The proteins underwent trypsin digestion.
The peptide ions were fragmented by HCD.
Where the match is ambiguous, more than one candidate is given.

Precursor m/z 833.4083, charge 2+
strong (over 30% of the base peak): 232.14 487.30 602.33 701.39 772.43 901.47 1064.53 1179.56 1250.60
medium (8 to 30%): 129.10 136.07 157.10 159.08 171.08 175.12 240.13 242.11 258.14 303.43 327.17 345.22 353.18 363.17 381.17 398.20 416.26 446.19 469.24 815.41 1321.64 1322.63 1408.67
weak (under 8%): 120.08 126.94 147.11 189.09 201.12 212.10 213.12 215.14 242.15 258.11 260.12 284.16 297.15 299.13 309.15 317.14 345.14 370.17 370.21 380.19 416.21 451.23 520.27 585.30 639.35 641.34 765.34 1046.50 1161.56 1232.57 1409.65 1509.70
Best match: GVTSAADYEAVN[+0.9840]AALGR
Probability correct: 0.50
Alternatives: GVTSAADYEAVN[+0.9840]AAIGR 0.50
I/L variants: identical fragment masses.
Measured neutral mass: 1664.802 Da
Matched peaks under the best match: 487.30 y5, 602.33 y6, 1179.56 y11, 1250.60 y12, 1064.53 y10, 772.43 y8, 901.47 y9, 701.39 y7, 232.14 y2, 1321.64 y13, 129.10 a2, 157.10 b2, 416.26 y4, 398.20 b5-H2O, 1408.67 y14, 258.14 b3, 327.17 b4-H2O, 345.22 y3, 175.12 y1, 171.08 internal TS-H2O, 242.11 internal TSA-H2O, 136.07 imm. Y, 469.24 b6-H2O, 240.13 b3-H2O, 159.08 internal SA, 258.11 internal AAD, 416.21 b5, 242.15 internal ALG, 201.12 internal VT, 765.34 b8, 1161.56 y11-H2O, 189.09 internal TS, 585.30 y6-NH3, 260.12 internal TSA